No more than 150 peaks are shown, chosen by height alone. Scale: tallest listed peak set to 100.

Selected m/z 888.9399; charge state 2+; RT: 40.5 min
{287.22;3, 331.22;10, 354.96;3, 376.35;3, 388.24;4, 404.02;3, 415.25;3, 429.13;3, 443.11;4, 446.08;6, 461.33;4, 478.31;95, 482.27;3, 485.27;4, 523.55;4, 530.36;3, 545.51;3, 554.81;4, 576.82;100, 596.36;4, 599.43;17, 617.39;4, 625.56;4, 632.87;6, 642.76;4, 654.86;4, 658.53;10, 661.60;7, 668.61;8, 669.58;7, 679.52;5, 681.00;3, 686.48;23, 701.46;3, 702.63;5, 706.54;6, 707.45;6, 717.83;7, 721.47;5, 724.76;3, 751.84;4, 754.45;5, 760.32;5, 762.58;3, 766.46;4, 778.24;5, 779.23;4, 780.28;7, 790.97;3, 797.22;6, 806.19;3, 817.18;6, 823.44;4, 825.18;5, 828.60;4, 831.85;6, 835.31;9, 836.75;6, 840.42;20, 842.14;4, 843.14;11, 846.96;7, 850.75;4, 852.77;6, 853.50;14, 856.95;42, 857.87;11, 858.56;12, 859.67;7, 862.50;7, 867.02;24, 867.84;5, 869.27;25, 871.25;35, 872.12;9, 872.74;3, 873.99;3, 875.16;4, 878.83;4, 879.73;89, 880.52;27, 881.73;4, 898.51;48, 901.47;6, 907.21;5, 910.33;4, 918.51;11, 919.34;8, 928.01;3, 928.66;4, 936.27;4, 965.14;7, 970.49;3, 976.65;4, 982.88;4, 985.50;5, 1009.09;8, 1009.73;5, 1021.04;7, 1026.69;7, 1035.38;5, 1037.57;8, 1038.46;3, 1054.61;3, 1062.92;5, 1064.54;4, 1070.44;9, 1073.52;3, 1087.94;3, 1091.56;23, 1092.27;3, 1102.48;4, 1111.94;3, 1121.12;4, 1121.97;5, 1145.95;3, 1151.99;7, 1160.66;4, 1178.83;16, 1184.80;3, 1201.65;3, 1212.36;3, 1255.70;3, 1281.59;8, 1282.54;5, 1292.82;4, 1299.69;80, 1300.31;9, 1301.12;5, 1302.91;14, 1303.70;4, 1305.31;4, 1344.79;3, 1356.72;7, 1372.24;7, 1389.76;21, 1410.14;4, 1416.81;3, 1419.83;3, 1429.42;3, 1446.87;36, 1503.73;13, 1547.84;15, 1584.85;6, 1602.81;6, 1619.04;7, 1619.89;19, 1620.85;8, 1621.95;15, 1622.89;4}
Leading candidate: (+229.16)-TGPNSPDTANDGFVR
Confidence: 99%
Alternatives: nothing close
Theoretical neutral mass: 1775.8641 Da | Intensity explained: 29% | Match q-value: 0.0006 | Peptide ends: one end was not made by the enzyme
Assigned peaks: 478.31 y4+, 1299.69 b11+, 898.51 b7+, 1446.87 y14+, 1091.56 y10+, 686.48 b5+, 1389.76 y13+, 599.43 b4+, 1503.73 b13+, 331.22 b1+, 658.53 a5+, 1356.72 b12+, 862.50 y8-NH3+, 1584.85 b14-H2O+, 707.45 y6+, 1602.81 b14+, 461.33 y4-NH3+, 388.24 b2+, 766.46 b6-NH3+, 1160.66 y11-H2O+

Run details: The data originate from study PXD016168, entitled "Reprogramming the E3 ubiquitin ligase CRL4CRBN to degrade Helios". The sample was prepared from Homo sapiens. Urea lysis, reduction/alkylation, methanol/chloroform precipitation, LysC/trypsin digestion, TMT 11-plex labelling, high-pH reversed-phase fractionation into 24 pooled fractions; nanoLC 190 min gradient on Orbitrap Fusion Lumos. The sample: run type: fraction series; strain: Jurkat; material: cells; health: T-cell acute lymphoblastic leukemia cell line; time: 4 hours; tmt channels: vehicle (DMSO) x3, ALV1 1 µM, ALV2 1 µM; fraction: 20. The digest was prepared with trypsin. Acquisition: CID on Orbitrap Fusion Lumos. Fragment tolerance: 0.5 m/z.